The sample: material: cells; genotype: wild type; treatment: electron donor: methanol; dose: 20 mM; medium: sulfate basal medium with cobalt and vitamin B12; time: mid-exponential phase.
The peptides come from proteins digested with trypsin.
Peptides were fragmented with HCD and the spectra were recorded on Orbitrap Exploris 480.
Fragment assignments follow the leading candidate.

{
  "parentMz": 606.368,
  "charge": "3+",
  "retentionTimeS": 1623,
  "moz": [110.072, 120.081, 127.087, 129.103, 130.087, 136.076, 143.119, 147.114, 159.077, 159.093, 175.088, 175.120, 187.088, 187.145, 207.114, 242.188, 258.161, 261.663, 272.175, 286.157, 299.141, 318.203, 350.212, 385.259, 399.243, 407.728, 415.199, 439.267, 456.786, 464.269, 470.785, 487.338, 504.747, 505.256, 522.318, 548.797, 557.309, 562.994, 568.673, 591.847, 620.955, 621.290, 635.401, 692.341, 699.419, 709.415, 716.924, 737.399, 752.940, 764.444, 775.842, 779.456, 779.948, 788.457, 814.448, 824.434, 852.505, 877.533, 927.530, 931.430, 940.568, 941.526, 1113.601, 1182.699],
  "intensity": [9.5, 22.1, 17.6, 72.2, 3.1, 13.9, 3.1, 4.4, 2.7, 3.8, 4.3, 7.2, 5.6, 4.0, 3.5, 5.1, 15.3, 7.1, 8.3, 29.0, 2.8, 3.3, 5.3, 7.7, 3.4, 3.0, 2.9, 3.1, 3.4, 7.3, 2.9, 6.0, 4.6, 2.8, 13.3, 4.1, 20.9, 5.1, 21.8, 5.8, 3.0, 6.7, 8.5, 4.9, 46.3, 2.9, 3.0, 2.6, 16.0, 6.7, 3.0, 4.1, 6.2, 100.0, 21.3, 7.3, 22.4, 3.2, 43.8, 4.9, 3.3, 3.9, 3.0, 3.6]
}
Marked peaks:
* 175.120 = y1+
* 272.175 = y2+
* 385.259 = y3+
* 522.318 = y4+
* 261.663 = y4++
* 635.401 = y5+
* 318.203 = y5++
* 764.444 = y6+
* 877.533 = y7+
* 439.267 = y7++
* 709.415 = y12++
* 752.940 = y13++
* 788.457 = y14++
* 852.505 = y15++
* 568.673 = y15+++
* 242.188 = b2+
* 940.568 = b9+
* 470.785 = b9++
* 1182.699 = b11+
* 591.847 = b11++
* 716.924 = b13++
* 779.456 = y14-H2O++
* 779.948 = y14-NH3++
* 110.072 = Imm-H
Likeliest peptide: IKASLRDGVLELHLPR (prob. 99%)
Theoretical neutral mass: 1816.0683 Da | Share of listed intensity explained: 39% | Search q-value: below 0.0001 | Source protein: Molecular chaperone Hsp20 (C3Y92_04350, A0A4P6HHB9) | Observed mass: 1816.082 Da | Stretches of unproven order: L5-V9